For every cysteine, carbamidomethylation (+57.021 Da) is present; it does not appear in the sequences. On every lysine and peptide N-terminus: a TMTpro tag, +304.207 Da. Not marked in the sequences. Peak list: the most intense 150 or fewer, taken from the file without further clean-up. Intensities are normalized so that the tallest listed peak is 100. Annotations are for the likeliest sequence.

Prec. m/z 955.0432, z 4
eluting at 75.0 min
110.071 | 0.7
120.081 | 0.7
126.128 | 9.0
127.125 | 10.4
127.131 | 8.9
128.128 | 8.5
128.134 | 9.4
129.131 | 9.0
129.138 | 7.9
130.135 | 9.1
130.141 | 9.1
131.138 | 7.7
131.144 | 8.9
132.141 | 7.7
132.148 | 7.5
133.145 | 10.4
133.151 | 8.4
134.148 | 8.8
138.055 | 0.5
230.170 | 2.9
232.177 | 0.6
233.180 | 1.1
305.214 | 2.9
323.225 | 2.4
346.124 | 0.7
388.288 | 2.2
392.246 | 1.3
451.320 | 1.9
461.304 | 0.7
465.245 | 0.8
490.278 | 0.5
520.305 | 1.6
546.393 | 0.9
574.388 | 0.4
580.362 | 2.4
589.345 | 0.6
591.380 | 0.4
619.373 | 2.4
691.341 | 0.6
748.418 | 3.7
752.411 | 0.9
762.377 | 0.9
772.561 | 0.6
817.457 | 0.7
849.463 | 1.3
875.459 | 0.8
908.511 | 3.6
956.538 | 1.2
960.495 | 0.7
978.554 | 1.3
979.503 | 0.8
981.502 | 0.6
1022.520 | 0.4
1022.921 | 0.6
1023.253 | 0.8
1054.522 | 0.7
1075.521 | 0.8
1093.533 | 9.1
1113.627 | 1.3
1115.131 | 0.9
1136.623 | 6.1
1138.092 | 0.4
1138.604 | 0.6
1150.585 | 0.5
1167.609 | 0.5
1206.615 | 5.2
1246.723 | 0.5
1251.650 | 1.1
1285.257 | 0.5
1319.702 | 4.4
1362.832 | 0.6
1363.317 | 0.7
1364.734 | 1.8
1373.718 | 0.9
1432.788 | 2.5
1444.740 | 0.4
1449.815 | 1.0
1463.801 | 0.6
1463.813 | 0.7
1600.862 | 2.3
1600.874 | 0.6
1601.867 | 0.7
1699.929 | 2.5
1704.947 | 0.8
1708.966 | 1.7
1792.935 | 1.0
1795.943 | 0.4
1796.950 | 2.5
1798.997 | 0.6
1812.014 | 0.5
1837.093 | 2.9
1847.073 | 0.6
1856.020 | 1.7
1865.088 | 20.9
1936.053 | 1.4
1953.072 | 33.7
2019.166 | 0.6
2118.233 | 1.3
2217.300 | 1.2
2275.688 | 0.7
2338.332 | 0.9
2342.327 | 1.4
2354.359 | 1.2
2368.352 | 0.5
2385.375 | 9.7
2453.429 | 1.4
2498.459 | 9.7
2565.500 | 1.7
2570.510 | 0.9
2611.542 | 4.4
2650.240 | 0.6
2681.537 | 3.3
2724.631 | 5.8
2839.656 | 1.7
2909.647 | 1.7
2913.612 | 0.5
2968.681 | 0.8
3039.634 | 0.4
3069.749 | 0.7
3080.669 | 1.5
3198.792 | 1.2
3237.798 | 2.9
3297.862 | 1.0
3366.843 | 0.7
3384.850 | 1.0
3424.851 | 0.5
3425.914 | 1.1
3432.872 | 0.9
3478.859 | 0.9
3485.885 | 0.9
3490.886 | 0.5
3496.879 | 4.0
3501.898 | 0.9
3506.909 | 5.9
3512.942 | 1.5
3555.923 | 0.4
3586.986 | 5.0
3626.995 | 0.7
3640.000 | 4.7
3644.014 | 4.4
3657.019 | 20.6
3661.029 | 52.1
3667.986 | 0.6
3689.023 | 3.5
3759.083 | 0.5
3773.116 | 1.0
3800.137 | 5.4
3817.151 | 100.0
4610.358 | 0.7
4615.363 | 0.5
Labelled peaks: y1 +K 451.320; y2 +E 580.362; y4 +GD 752.411; y5 +R 908.511; y7 +ID 1136.623; y8 +D 1251.650; y9 +I 1364.734; y10 +V 1463.801; y11 +H 1600.862; y12 +V 1699.929; y13 +V 1798.997; y14 +G 1856.020; y15 +P 1953.072; y16 +K 2385.375; y17 +L 2498.459; y18 +I 2611.542; y19 +L 2724.631; y20 +D 2839.656; y21 +E 2968.681; y22 +T 3069.749; y23 +E 3198.792; y24 +V 3297.862; y25 +Q 3425.914; b1 +S 392.246; b2 +Q 520.305; b3 +V 619.373; b4 +E 748.418; b5 +T 849.463; b7 +ED 1093.533; b8 +L 1206.615; b9 +I 1319.702; b10 +L 1432.788; b11 +K 1865.088; b13 +PG 2019.166; b14 +V 2118.233; b15 +V 2217.300; b16 +H 2354.359; b17 +V 2453.429; b19 +ID 2681.537; b21 +ID 2909.647; b24 +RGD 3237.798; b25 +E 3366.843; y15-NH3 1936.053; y16-NH3 2368.352; y25-NH3^2 1704.947; b6-H2O 960.495; b7-H2O 1075.521; b11-H2O 1847.073; a3 591.380; a11 1837.093; p 3817.151; int. TED 346.124; int. HVID 465.245; int. PGVVH 490.278; int. LK 546.393; int. PGVVHV 589.345; int. LILK 772.561; imm. H 110.071; tag ion 305.214; reporter 126.128; reporter 127.125; reporter 127.131; reporter 128.128; reporter 128.134; reporter 129.131; reporter 129.138; reporter 130.135; reporter 130.141; reporter 131.138; reporter 131.144; reporter 132.141; reporter 132.148; reporter 133.145; reporter 133.151; reporter 134.148; y11 13C 1601.867
Suggested sequence: SQVETEDLILKPGVVHVIDIDRGDEK (confidence 0.99)
Modifications: only the fixed ones; Formula: C150[13C]21H285N37[15N]6O53; Theoretical neutral mass: 3816.1455 Da; Error: -0.5 ppm; Explained intensity: 72%; Cleavages seen: 23 of 25; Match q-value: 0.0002; Neutral mass: 3816.144 Da

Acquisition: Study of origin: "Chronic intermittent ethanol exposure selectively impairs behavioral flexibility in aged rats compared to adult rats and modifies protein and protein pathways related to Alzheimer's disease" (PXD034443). The sample was obtained from Rattus norvegicus. Sample conditions: material: hippocampus; time: young adult (8 weeks old at start); tmt mix: ethanol gavage and water gavage rats; fraction: 24. Protease for the digest: trypsin. Mass spectrometer used: Q Exactive HF.